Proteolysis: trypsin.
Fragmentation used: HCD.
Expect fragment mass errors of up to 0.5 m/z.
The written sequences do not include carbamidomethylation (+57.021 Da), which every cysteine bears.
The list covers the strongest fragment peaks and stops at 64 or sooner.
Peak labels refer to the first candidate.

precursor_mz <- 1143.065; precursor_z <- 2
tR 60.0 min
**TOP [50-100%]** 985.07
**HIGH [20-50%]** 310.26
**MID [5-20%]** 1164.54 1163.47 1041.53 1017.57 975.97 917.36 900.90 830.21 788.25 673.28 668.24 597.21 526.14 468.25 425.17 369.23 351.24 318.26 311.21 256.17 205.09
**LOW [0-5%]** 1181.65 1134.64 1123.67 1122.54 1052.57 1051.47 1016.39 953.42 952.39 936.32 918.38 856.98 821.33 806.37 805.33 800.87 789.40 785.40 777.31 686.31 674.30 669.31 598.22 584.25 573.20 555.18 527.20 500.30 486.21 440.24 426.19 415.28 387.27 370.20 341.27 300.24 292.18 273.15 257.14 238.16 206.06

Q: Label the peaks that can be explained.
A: y2 310.26, y3 425.17, y4 526.14, y5 673.28, y6 788.25, y7 917.36, y8 1016.39, y9 1163.47, y15²⁺ 900.90, b2 205.09, b3 318.26, b4 415.28, b5 486.21, b6 573.20, b7 686.31, b8 785.40, b11 1122.54, y2-H2O 292.18, b3-H2O 300.24, b5-H2O 468.25, b6-H2O 555.18, a4 387.27, y17-H2O²⁺ or y17-NH3²⁺ 975.97, y4 iso1 527.20, y5 iso1 674.30, y6 iso1 789.40, y7 iso1 918.38

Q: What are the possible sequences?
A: GFIPASLVEAHFVEDFTDYK - confident

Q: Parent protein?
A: Small ribosomal subunit protein bS1 homolog (ypfD, P38494), residues 125 to 144.

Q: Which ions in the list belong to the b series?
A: b2, b3, b4, b5, b6, b7, b8 and b11.